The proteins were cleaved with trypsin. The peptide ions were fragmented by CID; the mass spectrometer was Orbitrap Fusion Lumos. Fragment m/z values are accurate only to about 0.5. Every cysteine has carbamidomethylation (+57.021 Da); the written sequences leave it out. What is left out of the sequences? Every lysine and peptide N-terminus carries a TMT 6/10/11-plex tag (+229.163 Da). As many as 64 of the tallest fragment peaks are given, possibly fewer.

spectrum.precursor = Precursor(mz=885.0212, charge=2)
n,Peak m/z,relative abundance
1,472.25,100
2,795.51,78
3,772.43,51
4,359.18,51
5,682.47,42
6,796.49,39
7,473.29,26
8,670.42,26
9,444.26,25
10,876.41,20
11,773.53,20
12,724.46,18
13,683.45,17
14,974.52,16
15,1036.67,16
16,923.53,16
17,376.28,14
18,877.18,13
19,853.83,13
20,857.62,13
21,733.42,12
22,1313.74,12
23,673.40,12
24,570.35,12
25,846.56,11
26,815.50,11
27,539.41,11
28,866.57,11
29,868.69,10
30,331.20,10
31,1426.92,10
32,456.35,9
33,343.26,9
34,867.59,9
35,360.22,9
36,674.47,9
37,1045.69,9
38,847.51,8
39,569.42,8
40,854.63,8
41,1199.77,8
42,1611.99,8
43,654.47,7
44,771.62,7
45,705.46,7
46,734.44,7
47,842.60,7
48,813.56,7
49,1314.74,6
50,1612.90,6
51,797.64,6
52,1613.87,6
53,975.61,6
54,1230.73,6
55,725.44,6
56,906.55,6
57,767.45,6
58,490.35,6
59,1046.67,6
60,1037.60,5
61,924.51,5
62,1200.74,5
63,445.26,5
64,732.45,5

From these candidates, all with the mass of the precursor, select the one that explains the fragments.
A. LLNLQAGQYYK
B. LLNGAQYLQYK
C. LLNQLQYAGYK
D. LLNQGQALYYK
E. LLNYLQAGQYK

(E)

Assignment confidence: very high
What each peak is:
376.28 → y1
539.41 → y2
724.46 → y4
795.51 → y5
923.53 → y6
1036.67 → y7
1199.77 → y8
1313.74 → y9
1426.92 → y10
343.26 → b1
456.35 → b2
570.35 → b3
733.42 → b4
846.56 → b5
974.52 → b6
1045.69 → b7
1230.73 → b9
359.18 → y1-NH3
906.55 → y6-NH3
705.46 → a4
360.22 → y1-NH3 13C
725.44 → y4 13C
734.44 → b4 13C
796.49 → y5 13C
924.51 → y6 13C
975.61 → b6 13C
1037.60 → y7 13C
1046.67 → b7 13C
1200.74 → y8 13C
1314.74 → y9 13C